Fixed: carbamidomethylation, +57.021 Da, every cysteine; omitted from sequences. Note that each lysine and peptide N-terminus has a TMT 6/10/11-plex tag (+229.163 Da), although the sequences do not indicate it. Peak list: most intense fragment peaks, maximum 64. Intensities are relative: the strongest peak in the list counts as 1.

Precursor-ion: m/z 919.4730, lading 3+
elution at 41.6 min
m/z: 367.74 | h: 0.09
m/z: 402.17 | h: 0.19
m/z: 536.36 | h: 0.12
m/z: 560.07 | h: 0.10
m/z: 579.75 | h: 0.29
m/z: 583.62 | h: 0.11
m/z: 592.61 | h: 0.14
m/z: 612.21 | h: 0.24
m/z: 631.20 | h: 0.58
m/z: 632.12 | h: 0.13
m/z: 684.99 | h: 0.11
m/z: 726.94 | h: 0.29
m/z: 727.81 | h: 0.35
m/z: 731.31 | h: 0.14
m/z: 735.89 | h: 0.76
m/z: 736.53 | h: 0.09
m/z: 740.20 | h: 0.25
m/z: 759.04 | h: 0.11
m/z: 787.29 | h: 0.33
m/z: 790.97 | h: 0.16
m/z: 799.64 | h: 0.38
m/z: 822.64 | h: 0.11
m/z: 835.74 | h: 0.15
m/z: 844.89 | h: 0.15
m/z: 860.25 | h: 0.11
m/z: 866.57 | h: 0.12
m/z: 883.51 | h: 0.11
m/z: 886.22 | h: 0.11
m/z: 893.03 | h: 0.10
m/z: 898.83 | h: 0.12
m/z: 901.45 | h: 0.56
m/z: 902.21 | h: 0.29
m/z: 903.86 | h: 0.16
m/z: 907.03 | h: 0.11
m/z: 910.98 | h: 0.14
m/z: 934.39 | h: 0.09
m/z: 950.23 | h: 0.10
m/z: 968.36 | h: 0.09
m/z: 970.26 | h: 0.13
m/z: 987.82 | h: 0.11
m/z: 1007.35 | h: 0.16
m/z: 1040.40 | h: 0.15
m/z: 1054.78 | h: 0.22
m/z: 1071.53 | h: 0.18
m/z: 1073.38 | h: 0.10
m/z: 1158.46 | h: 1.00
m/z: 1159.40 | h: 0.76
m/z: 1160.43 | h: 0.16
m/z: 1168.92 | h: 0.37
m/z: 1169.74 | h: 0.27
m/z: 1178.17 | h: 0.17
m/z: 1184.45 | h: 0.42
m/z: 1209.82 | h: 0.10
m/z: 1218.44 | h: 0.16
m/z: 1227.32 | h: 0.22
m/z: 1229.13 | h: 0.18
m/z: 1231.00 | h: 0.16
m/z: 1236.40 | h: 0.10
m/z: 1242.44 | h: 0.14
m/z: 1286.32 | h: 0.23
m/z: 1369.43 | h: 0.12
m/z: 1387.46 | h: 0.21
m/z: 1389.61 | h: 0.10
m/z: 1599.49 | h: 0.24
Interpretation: SGSVAPANSALGQTQPSDQDTLVQR
Assignment confidence: fairly high, 90%
Next best: none
Mods: only the fixed ones
Formula: C111[13C]4H191N34[15N]O43
Monoisotopic mass: 2755.3940 Da
Error: +1.2 ppm
Bonds covered: 9 of 24
Protein: PDZ and LIM domain protein 5 (PDLIM5, Q96HC4)
Species: Homo sapiens
Measured neutral mass: 2755.397 Da
Cleavage: one end was not made by the enzyme
Residues the ladder does not order: S1-V4, P6-A10, G12-Q13, P16-Q19, D20-L22, V23-R25
Peak annotations: 402.17 -> y3, 731.31 -> y6, 1158.46 -> y10, 579.75 -> y10++, 1286.32 -> y11, 1387.46 -> y12, 787.29 -> y14++, 560.07 -> b4, 631.20 -> b5, 1071.53 -> b10, 1184.45 -> b11, 735.89 -> b14++, 799.64 -> b15++, 1178.17 -> b22++, 612.21 -> b12-H2O++, 726.94 -> b14-H2O++, 790.97 -> b15-H2O++, 1168.92 -> b22-H2O++, 632.12 -> b5 M+1, 1159.40 -> y10 M+1

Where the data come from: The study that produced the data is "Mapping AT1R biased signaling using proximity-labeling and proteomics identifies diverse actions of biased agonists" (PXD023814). Derived from Homo sapiens. The sample: material: cells (streptavidin-enriched proximity-labeled proteins); genotype: doxycycline-inducible AT1R-APEX overexpression; extract: biotin-streptavidin enrichment; method: TMT multiplexed labeling, Orbitrap. For digestion, trypsin was used. Fragmented by CID. Fragments were measured at unit resolution, so match them within 0.5 m/z.